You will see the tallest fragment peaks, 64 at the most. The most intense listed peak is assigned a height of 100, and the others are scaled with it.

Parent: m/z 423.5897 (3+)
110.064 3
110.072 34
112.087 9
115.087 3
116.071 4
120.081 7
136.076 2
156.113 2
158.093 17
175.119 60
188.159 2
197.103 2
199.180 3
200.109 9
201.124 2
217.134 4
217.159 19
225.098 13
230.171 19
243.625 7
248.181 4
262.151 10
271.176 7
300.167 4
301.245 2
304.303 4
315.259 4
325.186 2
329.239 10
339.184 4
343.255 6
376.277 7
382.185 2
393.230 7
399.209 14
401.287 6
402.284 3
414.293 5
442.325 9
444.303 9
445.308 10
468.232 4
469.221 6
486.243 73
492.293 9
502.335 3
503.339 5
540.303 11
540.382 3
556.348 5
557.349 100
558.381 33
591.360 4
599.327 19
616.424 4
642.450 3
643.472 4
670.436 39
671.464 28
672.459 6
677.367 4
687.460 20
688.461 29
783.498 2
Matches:
- (+229.16)-VLDIISHSR | high, 99%
Mods: a TMT 6/10/11-plex tag on the N-terminus
Formula: C53[13C]4H98N15[15N]O16
Calculated mass: 1267.7451 Da
Error: +1.7 ppm
Bonds covered: 8 of 8
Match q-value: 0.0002
Protein: Large ribosomal subunit protein mL37 (Mrpl37, Q6AXT0)
Protein's organism: Rattus norvegicus
Neutral mass: 1267.747 Da
Residues the ladder does not order: none
Interpreted peaks: 110.072 H immonium; 112.087 R-NH3 immonium; 158.093 y1-NH3+; 175.119 y1+; 197.103 internal SH-CO; 200.109 y3++; 201.124 internal IS; 225.098 internal SH; 230.171 intact tag; 243.625 y4++; 262.151 y2+; 300.167 y5++; 301.245 a1+; 329.239 b1+; 382.185 y3-NH3+; 399.209 y3+; 442.325 b2+; 468.232 y4-H2O+; 486.243 y4+; 557.349 b3+; 599.327 y5+; 670.436 b4+

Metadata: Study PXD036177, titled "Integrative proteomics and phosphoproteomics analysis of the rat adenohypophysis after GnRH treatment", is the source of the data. Organism: Rattus norvegicus. Sample details: material: adenohypophysis; multiplexed conditions: negative control and GnRH (gonadorelin) treated. The digesting enzyme was trypsin. Instrument used: Q Exactive HF. Fragmentation used: HCD.